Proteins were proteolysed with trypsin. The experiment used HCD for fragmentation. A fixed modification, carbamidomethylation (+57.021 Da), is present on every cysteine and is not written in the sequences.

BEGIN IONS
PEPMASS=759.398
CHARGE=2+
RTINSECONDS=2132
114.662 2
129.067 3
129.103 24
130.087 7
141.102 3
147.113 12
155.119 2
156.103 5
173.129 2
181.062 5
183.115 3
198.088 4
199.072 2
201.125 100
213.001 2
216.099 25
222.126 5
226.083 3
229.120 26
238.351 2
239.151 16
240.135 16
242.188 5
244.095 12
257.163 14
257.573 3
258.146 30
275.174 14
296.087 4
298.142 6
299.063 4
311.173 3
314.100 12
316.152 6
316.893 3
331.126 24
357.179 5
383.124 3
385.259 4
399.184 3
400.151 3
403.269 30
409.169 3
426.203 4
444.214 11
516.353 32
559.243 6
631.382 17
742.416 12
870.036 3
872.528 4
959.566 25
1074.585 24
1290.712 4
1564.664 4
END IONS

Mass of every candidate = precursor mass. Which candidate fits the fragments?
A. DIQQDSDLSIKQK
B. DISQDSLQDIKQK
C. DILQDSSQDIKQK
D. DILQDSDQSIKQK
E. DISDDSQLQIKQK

The answer is DISQDSLQDIKQK, option B. Count the b and y ions that match: 6 for A, 12 for B, 6 for C, 5 for D and 6 for E.

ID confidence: high, 99%
Explained peaks: 147.113 -> y1 | 275.174 -> y2 | 403.269 -> y3 | 516.353 -> y4 | 631.382 -> y5 | 872.528 -> y7 | 959.566 -> y8 | 1074.585 -> y9 | 229.120 -> b2 | 316.152 -> b3 | 444.214 -> b4 | 559.243 -> b5 | 129.103 -> y1-H2O | 130.087 -> y1-NH3 | 257.163 -> y2-H2O | 258.146 -> y2-NH3 | 385.259 -> y3-H2O | 742.416 -> y6-NH3 | 298.142 -> b3-H2O | 426.203 -> b4-H2O | 201.125 -> a2 | 198.088 -> int(SQ-H2O) | 216.099 -> int(SQ) | 242.188 -> int(IK) | 244.095 -> int(QD) | 331.126 -> int(SQD) | 357.179 -> int(LQD)